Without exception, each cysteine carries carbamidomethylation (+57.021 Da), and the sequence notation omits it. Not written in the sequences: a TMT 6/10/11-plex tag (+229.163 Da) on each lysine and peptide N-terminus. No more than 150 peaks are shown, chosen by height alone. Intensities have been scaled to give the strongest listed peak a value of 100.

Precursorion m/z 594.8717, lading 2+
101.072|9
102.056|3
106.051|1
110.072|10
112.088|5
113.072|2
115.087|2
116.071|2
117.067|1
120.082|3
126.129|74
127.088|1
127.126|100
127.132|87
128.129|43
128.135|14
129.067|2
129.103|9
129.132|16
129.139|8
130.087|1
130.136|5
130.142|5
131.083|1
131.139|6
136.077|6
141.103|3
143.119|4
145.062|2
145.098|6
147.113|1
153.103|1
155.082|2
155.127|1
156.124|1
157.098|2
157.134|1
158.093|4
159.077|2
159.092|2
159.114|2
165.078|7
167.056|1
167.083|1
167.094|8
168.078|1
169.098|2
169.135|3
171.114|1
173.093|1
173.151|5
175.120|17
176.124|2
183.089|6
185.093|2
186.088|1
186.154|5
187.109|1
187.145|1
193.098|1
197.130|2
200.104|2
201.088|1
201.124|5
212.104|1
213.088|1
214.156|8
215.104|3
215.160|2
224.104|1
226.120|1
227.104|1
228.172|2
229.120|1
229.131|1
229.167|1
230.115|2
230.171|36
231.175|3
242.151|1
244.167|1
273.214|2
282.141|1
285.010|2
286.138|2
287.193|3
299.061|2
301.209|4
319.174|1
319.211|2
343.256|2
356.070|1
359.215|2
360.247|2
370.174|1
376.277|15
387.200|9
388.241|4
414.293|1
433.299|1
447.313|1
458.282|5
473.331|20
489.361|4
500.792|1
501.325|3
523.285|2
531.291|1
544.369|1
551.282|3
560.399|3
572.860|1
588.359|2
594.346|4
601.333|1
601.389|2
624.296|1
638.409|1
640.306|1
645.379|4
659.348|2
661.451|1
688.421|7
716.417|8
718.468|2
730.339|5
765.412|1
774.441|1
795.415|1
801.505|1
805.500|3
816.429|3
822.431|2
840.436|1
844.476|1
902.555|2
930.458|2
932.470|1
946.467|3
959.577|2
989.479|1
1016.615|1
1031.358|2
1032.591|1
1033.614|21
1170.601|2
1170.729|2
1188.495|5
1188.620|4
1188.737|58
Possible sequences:
1) GTLSGAPK | 0.99
Mods: only the fixed ones | Elemental formula: C47[13C]8H95N11[15N]2O15 | Monoisotopic mass: 1187.7280 Da | Precursor mass error: +0.7 ppm | Taxon: Cupriavidus necator | Measured neutral mass: 1187.729 Da | Specificity: one end was not made by the enzyme
Fragment ions:
reporter ion: 126.13
reporter ion: 127.13
reporter ion: 127.13
reporter ion: 128.13
reporter ion: 128.14
reporter ion: 129.13
reporter ion: 129.14
reporter ion: 130.14
reporter ion: 130.14
reporter ion: 131.14
whole tag: 230.17
whole tag iso1: 231.18
b1: 287.19
a2: 360.25
y1: 376.28
b2: 388.24
y2: 473.33
b3: 501.33
y3: 544.37
b4: 588.36
y4: 601.39
b5: 645.38
y5: 688.42
b6: 716.42
y6: 801.51
y7: 902.56
precursor: 1188.74

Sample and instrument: Derived from Cupriavidus necator H16. Digested with trypsin. The experiment used Q Exactive as its mass spectrometer. Fragments with a clear isotope pattern were recalculated as singly charged ions.